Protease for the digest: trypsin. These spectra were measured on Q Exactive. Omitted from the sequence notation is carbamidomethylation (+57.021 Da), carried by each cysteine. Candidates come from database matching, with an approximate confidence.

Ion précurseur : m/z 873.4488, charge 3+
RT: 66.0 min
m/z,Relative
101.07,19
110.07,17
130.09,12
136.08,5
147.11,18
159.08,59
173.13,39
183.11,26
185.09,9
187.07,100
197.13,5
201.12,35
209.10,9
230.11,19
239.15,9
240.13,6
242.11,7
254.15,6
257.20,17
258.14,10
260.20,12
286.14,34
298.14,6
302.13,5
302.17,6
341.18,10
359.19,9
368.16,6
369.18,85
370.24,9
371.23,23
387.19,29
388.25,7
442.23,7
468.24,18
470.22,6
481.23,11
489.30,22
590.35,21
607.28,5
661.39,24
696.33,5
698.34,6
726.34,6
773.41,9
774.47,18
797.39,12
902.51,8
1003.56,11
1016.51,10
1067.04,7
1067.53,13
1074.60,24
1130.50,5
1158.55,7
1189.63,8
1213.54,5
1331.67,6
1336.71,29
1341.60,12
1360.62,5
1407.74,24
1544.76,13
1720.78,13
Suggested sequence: DAVTVTGTVTEHAFDATQLATTQIK, probability 99%
Molecular formula: C113H184N30O41
Calculated mass: 2617.3235 Da
Share of listed intensity explained: 76%
Protein: Endonuclease/exonuclease/phosphatase domain-containing protein (HMPREF9195_00879, A0AA87NV39)
Position in protein: 406-430
Precursor neutral mass: 2617.325 Da
Order not shown by the fragments: D1-A2, G7-H12, A16-Q18
Labelled peaks:
101.07  imm Q
110.07  imm H
130.09  y1-NH3
147.11  y1
159.08  a2
173.13  internal VT-CO
183.11  internal VT-H2O
187.07  b2
201.12  internal VT
209.10  internal HA
230.11  internal TQ
258.14  a3
260.20  y2
286.14  b3
302.17  internal TVT
359.19  a4
368.16  internal TEH
369.18  b4-H2O
370.24  y3-H2O
371.23  y3-NH3
387.19  b4
388.25  y3
468.24  b5-H2O
489.30  y4
590.35  y5
661.39  y6
774.47  y7
1016.51  y19++
1067.04  y20++
1074.60  y10
1189.63  y11
1336.71  y12
1407.74  y13